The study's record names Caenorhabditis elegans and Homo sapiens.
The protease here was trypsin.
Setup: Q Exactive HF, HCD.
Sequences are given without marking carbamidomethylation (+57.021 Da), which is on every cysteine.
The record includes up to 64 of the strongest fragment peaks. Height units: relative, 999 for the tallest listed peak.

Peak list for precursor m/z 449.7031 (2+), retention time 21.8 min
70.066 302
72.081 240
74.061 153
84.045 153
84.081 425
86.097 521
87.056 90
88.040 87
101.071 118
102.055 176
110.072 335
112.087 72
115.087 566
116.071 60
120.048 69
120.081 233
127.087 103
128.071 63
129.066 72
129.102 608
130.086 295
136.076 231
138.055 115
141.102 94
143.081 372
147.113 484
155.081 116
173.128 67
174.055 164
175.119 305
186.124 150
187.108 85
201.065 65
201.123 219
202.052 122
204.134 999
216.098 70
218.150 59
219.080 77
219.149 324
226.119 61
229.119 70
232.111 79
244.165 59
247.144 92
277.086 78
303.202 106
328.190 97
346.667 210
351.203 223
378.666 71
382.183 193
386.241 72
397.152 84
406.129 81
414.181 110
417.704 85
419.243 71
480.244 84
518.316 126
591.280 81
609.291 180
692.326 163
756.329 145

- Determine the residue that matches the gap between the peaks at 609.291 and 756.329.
  The residue matching the gap of 147.038 is methionine (M) with oxidation, residue mass 147.035.

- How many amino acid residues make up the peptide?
  Residue count: 8.

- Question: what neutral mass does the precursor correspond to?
  In daltons, 897.392, from (m/z − 1.00728) × 2.

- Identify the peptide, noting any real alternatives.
  AAM(ox)EEFGK [0.99]

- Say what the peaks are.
  immonium E-H2O at 84.045, immonium K-NH3 at 84.081, immonium E at 102.055, a2 at 115.087, immonium F at 120.081, y1-H2O at 129.102, y1-NH3 at 130.086, b2 at 143.081, y1 at 147.113, y2-H2O at 186.124, y2-NH3 at 187.108, y2 at 204.134, b3-CH4SO at 226.119, y4-NH3^2 at 232.111, y6-CH4SO^2 at 346.667, y3 at 351.203, y6^2 at 378.666, y7-CH4SO^2 at 382.183, internal M(ox)EE at 406.129, y7^2 at 414.181, precursor-CH4SO^2 at 417.704, y4 at 480.244, y5-H2O at 591.280, y5 at 609.291, y6-CH4SO at 692.326, y6 at 756.329